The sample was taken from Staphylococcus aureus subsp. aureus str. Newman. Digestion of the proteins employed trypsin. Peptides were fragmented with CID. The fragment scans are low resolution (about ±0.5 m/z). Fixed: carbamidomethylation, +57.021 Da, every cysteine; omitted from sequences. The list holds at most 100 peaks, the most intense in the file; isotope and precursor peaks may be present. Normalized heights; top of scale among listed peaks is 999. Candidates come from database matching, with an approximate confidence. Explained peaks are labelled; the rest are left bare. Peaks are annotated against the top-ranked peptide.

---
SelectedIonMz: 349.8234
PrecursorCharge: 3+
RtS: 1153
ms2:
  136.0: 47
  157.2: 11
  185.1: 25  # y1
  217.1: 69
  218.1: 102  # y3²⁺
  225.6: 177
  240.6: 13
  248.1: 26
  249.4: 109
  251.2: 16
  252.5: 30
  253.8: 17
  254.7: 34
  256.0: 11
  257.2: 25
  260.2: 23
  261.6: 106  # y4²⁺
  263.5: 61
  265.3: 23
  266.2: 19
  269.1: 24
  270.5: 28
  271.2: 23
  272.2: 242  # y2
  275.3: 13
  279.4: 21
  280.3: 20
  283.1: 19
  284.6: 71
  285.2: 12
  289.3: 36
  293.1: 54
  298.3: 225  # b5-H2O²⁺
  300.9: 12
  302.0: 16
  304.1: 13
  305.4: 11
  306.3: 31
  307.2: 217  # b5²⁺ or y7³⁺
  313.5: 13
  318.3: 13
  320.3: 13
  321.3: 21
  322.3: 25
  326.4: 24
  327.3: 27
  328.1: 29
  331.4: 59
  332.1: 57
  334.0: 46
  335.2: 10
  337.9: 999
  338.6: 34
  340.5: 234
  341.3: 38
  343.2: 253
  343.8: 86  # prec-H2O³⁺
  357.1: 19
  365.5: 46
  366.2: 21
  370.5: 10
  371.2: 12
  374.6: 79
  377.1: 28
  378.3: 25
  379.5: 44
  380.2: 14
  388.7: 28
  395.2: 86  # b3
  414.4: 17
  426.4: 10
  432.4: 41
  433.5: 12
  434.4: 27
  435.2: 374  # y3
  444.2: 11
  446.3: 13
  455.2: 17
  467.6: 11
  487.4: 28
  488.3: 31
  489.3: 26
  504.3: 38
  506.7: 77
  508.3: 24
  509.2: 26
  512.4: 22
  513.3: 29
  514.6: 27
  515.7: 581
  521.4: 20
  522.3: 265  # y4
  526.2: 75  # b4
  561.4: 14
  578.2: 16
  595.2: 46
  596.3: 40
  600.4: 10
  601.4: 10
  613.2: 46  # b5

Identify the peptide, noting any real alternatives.
QHEMSYSR(+10)
Confidence: secure, 99%

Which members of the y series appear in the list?
y1, y2, y3 and y4.

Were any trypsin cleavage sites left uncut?
Missed sites: 0.

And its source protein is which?
Large ribosomal subunit protein bL20 (rplT, A6QHL2), residues 71 to 78.

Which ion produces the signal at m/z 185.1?
m/z 185.1 is assigned as y1, that is, the last residue (R), charge 1+.